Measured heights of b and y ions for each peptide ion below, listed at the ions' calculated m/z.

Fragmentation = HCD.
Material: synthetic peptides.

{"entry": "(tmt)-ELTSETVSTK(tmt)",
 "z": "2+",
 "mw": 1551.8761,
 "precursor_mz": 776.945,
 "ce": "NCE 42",
 "peak_list": {"359.213": [100, "b1"],"376.276": [30, "y1"],"472.297": [35, "b2"],"477.323": [17, "y2"],"564.355": [30, "y3"],"573.345": [20, "b3"],"660.377": [11, "b4"],"663.424": [8, "y4"],"764.472": [7, "y5"],"789.419": [21, "b5"],"890.467": [14, "b6"],"893.514": [2, "y6"],"980.546": [4, "y7"],"989.535": [3, "b7"],"1076.567": [2, "b8"],"1081.594": [2, "y8"],"1194.678": [1, "y9"]}}

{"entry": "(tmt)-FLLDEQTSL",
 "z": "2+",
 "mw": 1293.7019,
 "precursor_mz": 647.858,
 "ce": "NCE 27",
 "peak_list": {"132.102": [15, "y1"],"219.134": [79, "y2"],"320.182": [25, "y3"],"377.239": [5, "b1"],"448.240": [4, "y4"],"490.323": [20, "b2"],"603.407": [67, "b3"],"718.434": [87, "b4"],"847.476": [83, "b5"],"975.535": [100, "b6"],"1076.583": [62, "b7"],"1163.615": [4, "b8"]}}

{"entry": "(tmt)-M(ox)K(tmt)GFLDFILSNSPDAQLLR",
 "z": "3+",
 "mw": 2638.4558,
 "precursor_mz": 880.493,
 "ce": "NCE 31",
 "peak_list": {"175.119": [14, "y1"],"288.203": [3, "y2"],"367.735": [2, "b2^2"],"377.206": [1, "b1"],"401.287": [5, "y3"],"406.735": [8, "y7^2"],"450.251": [3, "y8^2"],"469.780": [8, "b4^2"],"526.322": [13, "b5^2"],"529.346": [3, "y4"],"583.836": [87, "b6^2"],"600.383": [37, "y5"],"607.330": [5, "y11^2"],"657.370": [62, "b7^2"],"713.912": [100, "b8^2"],"715.410": [8, "y6"],"770.454": [63, "b9^2"],"812.462": [61, "y7"],"813.970": [23, "b10^2"],"870.992": [17, "b11^2"],"899.495": [36, "y8"],"914.508": [28, "b12^2"],"1013.537": [38, "y9"],"1020.547": [10, "b14^2"],"1100.569": [95, "y10"],"1120.095": [3, "b16^2"],"1132.136": [5, "y18^2"],"1166.664": [3, "b6"],"1176.637": [3, "b17^2"],"1213.654": [75, "y11"],"1233.179": [3, "b18^2"],"1313.733": [5, "b7"],"1326.738": [14, "y12"],"1426.817": [6, "b8"],"1473.806": [24, "y13"],"1539.901": [2, "b9"],"1588.833": [5, "y14"]}}

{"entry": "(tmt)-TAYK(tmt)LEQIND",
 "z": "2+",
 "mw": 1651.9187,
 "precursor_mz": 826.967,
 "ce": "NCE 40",
 "peak_list": {"248.088": [10, "y2"],"331.218": [37, "b1"],"402.255": [43, "b2"],"518.334": [27, "b5^2"],"565.318": [31, "b3"],"582.855": [100, "b6^2"],"646.884": [82, "b7^2"],"703.426": [7, "b8^2"],"760.448": [7, "b9^2"],"922.576": [11, "b4"],"1035.660": [5, "b5"],"1088.615": [4, "y7"],"1164.703": [5, "b6"],"1251.678": [4, "y8"],"1292.761": [2, "b7"],"1322.715": [3, "y9"]}}

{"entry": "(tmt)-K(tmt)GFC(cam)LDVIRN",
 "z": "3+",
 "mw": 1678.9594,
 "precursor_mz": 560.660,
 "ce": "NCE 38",
 "peak_list": {"133.061": [5, "y1"],"289.162": [2, "y2"],"294.218": [6, "b1^2"],"322.728": [3, "b2^2"],"396.263": [7, "b3^2"],"402.246": [1, "y3"],"476.278": [13, "b4^2"],"501.314": [19, "y4"],"532.820": [5, "b5^2"],"587.428": [2, "b1"],"590.333": [100, "b6^2"],"616.341": [5, "y5"],"639.868": [24, "b7^2"],"696.410": [11, "b8^2"],"729.425": [3, "y6"],"889.456": [2, "y7"],"1093.546": [3, "y9"]}}

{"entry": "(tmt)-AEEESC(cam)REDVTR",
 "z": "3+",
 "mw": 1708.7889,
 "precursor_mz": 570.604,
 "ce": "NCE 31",
 "peak_list": {"175.119": [31, "y1"],"276.167": [3, "y2"],"301.207": [4, "b1"],"375.235": [53, "y3"],"388.206": [3, "y6^2"],"430.250": [11, "b2"],"468.222": [3, "y7^2"],"490.262": [9, "y4"],"511.738": [51, "y8^2"],"546.253": [12, "b7^2"],"559.292": [32, "b3"],"576.259": [43, "y9^2"],"610.774": [6, "b8^2"],"619.305": [15, "y5"],"640.780": [13, "y10^2"],"668.288": [100, "b9^2"],"688.335": [32, "b4"],"705.302": [3, "y11^2"],"717.822": [26, "b10^2"],"768.346": [32, "b11^2"],"775.367": [10, "b5"],"935.436": [3, "y7"]}}

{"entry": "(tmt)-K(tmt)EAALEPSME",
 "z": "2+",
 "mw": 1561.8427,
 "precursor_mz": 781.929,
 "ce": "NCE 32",
 "peak_list": {"148.060": [8, "y1"],"279.101": [24, "y2"],"366.133": [7, "y3"],"463.186": [43, "y4"],"486.318": [45, "b5^2"],"550.839": [100, "b6^2"],"587.428": [9, "b1"],"592.228": [1, "y5"],"599.366": [29, "b7^2"],"642.882": [32, "b8^2"],"708.402": [4, "b9^2"],"716.471": [9, "b2"],"787.508": [12, "b3"],"858.545": [24, "b4"],"971.629": [25, "b5"],"1100.672": [43, "b6"],"1284.756": [3, "b8"]}}

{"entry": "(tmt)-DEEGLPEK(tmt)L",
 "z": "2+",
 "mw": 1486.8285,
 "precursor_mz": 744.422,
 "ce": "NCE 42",
 "peak_list": {"345.197": [46, "b1"],"474.240": [30, "b2"],"489.360": [36, "y2"],"603.282": [30, "b3"],"618.402": [6, "y3"],"660.304": [99, "b4"],"678.874": [9, "b8^2"],"715.455": [100, "y4"],"773.388": [63, "b5"],"828.539": [10, "y5"],"885.561": [10, "y6"],"999.483": [9, "b7"],"1014.603": [6, "y7"]}}

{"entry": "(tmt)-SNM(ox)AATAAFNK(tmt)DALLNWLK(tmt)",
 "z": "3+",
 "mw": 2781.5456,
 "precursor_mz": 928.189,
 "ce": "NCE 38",
 "peak_list": {"317.202": [23, "b1"],"376.276": [100, "y1"],"431.245": [23, "b2"],"489.360": [46, "y2"],"578.281": [6, "b3"],"649.318": [9, "b4"],"675.439": [31, "y3"],"720.355": [6, "b5"],"779.990": [9, "y9^2"],"789.482": [43, "y4"],"821.402": [6, "b6"],"837.011": [9, "y10^2"],"848.940": [14, "b12^2"],"884.459": [6, "b13^2"],"902.566": [31, "y5"],"910.545": [9, "y11^2"],"941.001": [9, "b14^2"],"946.064": [9, "y12^2"],"981.582": [17, "y13^2"],"997.543": [6, "b15^2"],"1015.650": [14, "y6"],"1032.106": [6, "y14^2"],"1054.564": [9, "b16^2"],"1067.625": [9, "y15^2"],"1086.687": [26, "y7"],"1103.143": [14, "y16^2"],"1201.714": [14, "y8"]}}

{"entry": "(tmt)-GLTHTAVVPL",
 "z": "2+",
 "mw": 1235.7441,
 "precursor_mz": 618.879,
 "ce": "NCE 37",
 "peak_list": {"229.155": [77, "y2"],"328.223": [4, "y3"],"370.219": [63, "b5^2"],"400.276": [4, "b2"],"405.737": [100, "b6^2"],"455.271": [36, "b7^2"],"501.323": [10, "b3"],"504.806": [2, "b8^2"],"638.382": [8, "b4"],"739.430": [6, "b5"],"810.467": [15, "b6"],"909.536": [16, "b7"],"1008.604": [6, "b8"]}}

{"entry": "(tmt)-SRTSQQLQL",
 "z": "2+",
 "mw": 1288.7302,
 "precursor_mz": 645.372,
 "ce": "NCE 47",
 "peak_list": {"132.102": [26, "y1"],"260.160": [8, "y2"],"317.202": [35, "b1"],"331.195": [17, "b4^2"],"395.224": [48, "b5^2"],"459.254": [100, "b6^2"],"473.303": [10, "b2"],"515.796": [16, "b7^2"],"574.351": [3, "b3"],"579.825": [5, "b8^2"],"661.383": [35, "b4"],"789.442": [52, "b5"],"917.500": [29, "b6"],"973.543": [4, "y8"],"1030.584": [3, "b7"]}}

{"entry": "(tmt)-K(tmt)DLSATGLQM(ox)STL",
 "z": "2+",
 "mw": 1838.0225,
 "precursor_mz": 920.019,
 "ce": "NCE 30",
 "peak_list": {"233.150": [5, "y2"],"320.182": [2, "y3"],"467.217": [7, "y4"],"537.832": [6, "b6^2"],"566.342": [16, "b7^2"],"587.428": [6, "b1"],"595.276": [7, "y5"],"622.884": [30, "b8^2"],"686.914": [100, "b9^2"],"702.455": [21, "b2"],"760.431": [62, "b10^2"],"765.381": [2, "y7"],"803.947": [41, "b11^2"],"815.539": [8, "b3"],"854.471": [31, "b12^2"],"937.466": [1, "y9"],"973.608": [16, "b5"],"1024.498": [1, "y10"],"1074.656": [14, "b6"],"1131.677": [13, "b7"],"1137.582": [3, "y11"],"1244.761": [38, "b8"],"1372.820": [28, "b9"],"1519.855": [2, "b10"]}}

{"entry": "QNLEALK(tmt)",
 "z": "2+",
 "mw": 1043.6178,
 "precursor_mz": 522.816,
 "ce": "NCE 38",
 "peak_list": {"243.109": [33, "b2"],"356.193": [11, "b3"],"376.276": [100, "y1"],"489.360": [73, "y2"],"560.397": [98, "y3"],"689.440": [60, "y4"],"802.524": [30, "y5"],"916.567": [4, "y6"]}}